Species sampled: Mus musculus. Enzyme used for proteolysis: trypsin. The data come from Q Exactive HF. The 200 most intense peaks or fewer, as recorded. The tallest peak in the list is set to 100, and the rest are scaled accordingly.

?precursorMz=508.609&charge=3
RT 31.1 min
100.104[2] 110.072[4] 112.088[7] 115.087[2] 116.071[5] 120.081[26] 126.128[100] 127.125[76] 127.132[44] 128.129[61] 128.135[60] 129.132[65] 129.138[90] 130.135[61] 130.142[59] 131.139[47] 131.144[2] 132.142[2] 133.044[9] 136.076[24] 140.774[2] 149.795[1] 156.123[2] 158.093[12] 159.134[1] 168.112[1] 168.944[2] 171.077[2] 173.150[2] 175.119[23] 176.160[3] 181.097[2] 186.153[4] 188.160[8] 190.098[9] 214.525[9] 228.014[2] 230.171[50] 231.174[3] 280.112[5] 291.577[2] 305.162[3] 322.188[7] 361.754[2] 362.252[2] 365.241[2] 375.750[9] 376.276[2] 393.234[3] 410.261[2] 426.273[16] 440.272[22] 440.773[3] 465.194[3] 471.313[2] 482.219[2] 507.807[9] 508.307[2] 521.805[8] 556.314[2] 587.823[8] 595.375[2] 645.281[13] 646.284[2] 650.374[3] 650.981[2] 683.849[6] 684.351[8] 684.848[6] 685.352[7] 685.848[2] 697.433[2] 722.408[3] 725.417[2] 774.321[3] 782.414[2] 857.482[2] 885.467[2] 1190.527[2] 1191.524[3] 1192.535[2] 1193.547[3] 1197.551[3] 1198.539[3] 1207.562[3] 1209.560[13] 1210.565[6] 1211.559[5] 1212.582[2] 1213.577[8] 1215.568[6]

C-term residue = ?
The residue is arginine (R).

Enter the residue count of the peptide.
The peptide is 7 residues long.

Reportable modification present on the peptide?
The answer is yes: a TMT 6/10/11-plex tag on the N-terminus, a TMT 6/10/11-plex tag on K2 and carbamidomethylation on C5.

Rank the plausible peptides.
(+229.16)-YK(+229.16)EYC(+57.02)FR (high, 99%)

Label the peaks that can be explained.
126.128 is tag reporter | 129.138 is tag reporter | 127.125 is tag reporter | 129.132 is tag reporter | 130.135 is tag reporter | 128.129 is tag reporter | 128.135 is tag reporter | 130.142 is tag reporter | 230.171 is cleaved tag | 131.139 is tag reporter | 127.132 is tag reporter | 120.081 is immonium F | 136.076 is immonium Y | 175.119 is y1 | 440.272 is b3++ | 645.281 is y4 | 158.093 is y1-NH3 | 375.750 is b2++ | 133.044 is immonium C(cam) | 521.805 is b4++ | 112.088 is immonium R-NH3 | 322.188 is y2 | 774.321 is y5 | 393.234 is b1 | 231.174 is cleaved tag M+1 | 305.162 is y2-NH3 | 440.773 is b3++ M+1 | 650.374 is int(K(+229.16)EY) | 465.194 is y3-NH3 | 646.284 is y4 M+1 | 482.219 is y3 | 365.241 is a1 | 131.144 is tag reporter | 132.142 is tag reporter M+1

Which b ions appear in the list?
b1, b2, b3 and b4.